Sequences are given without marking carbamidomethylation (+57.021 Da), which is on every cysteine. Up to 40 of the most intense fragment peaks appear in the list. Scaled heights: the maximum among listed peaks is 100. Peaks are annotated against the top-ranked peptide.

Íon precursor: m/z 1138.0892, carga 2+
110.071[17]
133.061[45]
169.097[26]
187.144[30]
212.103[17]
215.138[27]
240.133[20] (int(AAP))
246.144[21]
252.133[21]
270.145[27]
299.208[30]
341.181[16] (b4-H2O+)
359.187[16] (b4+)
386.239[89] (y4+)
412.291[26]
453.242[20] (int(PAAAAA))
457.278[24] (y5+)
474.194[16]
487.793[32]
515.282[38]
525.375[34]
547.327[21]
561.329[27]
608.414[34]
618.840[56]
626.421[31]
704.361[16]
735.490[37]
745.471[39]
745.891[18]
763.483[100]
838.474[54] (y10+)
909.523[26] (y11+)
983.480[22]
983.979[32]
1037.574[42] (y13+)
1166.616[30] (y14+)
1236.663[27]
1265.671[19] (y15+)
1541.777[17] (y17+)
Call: TGSLIM[Dioxidation]VFEVEGAAPAAAAAPAAK
Chance of being right: 0.40

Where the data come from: Peptides were generated by digestion with trypsin. For these measurements the instrument was Q Exactive and fragmentation was done by HCD.